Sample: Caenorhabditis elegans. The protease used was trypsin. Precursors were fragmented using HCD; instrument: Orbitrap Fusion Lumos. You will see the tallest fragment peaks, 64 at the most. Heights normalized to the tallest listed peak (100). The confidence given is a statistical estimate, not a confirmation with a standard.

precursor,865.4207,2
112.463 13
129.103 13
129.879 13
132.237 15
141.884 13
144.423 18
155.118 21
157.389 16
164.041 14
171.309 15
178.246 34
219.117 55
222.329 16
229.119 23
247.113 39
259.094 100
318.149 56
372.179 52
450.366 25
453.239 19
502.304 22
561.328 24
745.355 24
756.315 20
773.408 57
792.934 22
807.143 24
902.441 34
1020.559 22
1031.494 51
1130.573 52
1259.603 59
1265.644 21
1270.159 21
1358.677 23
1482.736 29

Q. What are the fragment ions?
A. 129.103 [y1-H2O], 229.119 [int. VE], 259.094 [b2], 372.179 [b3], 453.239 [b4-H2O], 561.328 [y5], 773.408 [y7], 902.441 [y8], 1031.494 [y9], 1130.573 [y10], 1259.603 [y11], 1358.677 [y12]

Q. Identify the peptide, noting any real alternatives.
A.
1. EEIVEVEEPDTELAK, 0.99

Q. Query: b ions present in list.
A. b2 and b3.

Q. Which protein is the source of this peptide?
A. Major facilitator superfamily (MFS) profile domain-containing protein (CELE_Y51A2D.18, Q9XXQ4), residues 533 to 547.